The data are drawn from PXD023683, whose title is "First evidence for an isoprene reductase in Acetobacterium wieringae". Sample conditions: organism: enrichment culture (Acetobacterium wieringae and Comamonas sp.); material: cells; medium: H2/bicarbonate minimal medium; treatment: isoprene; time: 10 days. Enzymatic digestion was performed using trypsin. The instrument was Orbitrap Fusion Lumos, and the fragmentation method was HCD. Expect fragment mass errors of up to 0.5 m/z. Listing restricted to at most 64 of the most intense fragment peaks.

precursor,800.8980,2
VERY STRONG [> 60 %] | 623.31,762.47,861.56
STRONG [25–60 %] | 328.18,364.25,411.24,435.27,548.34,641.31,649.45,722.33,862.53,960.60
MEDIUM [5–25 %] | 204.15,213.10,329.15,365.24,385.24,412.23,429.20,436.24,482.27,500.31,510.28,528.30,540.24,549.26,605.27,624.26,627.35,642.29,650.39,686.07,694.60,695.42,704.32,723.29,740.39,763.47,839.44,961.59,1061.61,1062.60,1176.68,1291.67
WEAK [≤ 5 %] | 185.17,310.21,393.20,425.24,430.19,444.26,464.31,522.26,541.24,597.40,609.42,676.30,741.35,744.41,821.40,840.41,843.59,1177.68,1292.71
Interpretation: [Gln->pyro-Glu]-QTPDDTVVLTLAC[Carbamidomethyl]GK
P(correct): 99%
Molecular formula: C68H113N17O25S | Monoisotopic mass: 1599.7814 Da | Matched intensity: 76% | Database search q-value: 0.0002
Annotation:
185.17  a2
204.15  y2
213.10  b2
310.21  b3
364.25  y3
365.24  y3 iso1
425.24  b4
435.27  y4
436.24  y4 iso1
522.26  b5-H2O
540.24  b5
541.24  b5 iso1
548.34  y5
549.26  y5 iso1
623.31  b6-H2O
641.31  b6
642.29  b6 iso1
649.45  y6
650.39  y6 iso1
686.07  y13-H2O^2+
722.33  b7-H2O
740.39  b7
741.35  b7 iso1
744.41  y7-H2O
762.47  y7
763.47  y7 iso1
821.40  b8-H2O
839.44  b8
840.41  b8 iso1
843.59  y8-H2O
861.56  y8
862.53  y8 iso1
960.60  y9
961.59  y9 iso1
1061.61  y10
1062.60  y10 iso1
1176.68  y11
1177.68  y11 iso1
1291.67  y12
1292.71  y12 iso1